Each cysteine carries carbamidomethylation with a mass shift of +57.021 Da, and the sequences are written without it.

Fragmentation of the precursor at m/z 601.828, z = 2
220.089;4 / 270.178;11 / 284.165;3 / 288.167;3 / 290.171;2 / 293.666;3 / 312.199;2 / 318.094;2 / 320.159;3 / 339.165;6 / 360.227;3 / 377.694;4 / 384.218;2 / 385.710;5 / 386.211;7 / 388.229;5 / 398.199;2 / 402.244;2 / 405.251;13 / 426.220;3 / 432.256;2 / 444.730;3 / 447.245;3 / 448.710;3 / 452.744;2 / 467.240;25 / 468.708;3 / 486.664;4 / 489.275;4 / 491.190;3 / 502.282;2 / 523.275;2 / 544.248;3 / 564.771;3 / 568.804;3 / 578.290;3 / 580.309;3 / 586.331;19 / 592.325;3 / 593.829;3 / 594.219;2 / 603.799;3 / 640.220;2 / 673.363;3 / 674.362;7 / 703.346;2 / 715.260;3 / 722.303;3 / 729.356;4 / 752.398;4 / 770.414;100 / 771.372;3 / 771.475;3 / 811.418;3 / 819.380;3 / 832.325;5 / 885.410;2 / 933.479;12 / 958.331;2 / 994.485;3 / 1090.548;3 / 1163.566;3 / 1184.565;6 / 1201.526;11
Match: LGVYPSPGVSAR, 99%
Calculated mass: 1201.6455 Da
Backbone bonds with an ion: 6 of 11
From protein: Imidazolonepropionase related amidohydrolase (CCNA_02050, A0A0H3C824)
Taxon: Caulobacter vibrioides
Precursor neutral mass: 1201.641 Da
Termini: one end was not made by the enzyme
Annotated peaks:
- b3, 270.178
- y6^2+, 293.666
- int(GVY), 320.159
- int(PSPG), 339.165
- y8^2+, 385.710
- y4, 432.256
- y9^2+, 467.240
- y5, 489.275
- y6, 586.331
- y7, 673.363
- y8-H2O, 752.398
- y8, 770.414
- y9, 933.479

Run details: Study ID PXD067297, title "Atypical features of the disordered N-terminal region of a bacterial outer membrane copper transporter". Species: Caulobacter vibrioides NA1000. Sample conditions: strain: NA1000; medium: PYE. Protease used: trypsin. Mass spectrometer: timsTOF Pro.